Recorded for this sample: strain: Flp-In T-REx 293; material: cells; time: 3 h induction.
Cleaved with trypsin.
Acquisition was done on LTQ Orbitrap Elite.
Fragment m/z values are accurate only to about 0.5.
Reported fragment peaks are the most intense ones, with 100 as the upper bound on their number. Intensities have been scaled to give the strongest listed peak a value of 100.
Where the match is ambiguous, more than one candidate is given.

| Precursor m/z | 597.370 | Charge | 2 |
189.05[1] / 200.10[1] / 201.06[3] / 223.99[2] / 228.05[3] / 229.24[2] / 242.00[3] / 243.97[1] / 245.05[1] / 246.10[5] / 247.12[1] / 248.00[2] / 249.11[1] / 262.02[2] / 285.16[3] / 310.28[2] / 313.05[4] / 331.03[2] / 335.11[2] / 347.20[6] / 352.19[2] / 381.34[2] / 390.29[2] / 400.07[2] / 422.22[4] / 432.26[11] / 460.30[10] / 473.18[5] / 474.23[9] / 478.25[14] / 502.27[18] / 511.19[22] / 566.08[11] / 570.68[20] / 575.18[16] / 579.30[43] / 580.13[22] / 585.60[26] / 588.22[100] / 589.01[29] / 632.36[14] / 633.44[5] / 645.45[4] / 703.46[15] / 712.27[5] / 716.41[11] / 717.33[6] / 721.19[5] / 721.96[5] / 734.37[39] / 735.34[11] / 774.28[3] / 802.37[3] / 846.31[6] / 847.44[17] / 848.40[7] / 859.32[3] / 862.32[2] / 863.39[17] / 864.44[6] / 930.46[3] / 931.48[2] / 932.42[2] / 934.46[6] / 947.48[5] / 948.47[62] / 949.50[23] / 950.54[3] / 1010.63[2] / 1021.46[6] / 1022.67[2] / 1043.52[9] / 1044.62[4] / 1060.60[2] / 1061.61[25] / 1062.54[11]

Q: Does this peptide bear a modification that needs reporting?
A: Yes. Mods: a SILAC label on K1 and a SILAC label on K11.

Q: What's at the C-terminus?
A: Lysine [K].

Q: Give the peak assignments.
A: 478.25 = y4 | 734.37 = y7 | 847.44 = y8 | 948.47 = y9 | 1061.61 = y10 | 246.10 = b2 | 347.20 = b3 | 460.30 = b4 | 645.45 = b6 | 716.41 = b7 | 1043.52 = b10 | 930.46 = y9-H2O | 432.26 = a4 | 588.22 = precursor-H2O++ | 735.34 = y7 13C | 848.40 = y8 13C | 949.50 = y9 13C | 1062.54 = y10 13C

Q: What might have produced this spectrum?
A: K[Label:2H(4)]ITIGQAPTEK[Label:2H(4)], confident

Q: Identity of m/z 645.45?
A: The signal at m/z 645.45 corresponds to b6, namely the first 6 residues (KITIGQ), charge 1+.

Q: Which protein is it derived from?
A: C-1-tetrahydrofolate synthase, cytoplasmic (MTHFD1, P11586), residues 543 to 553.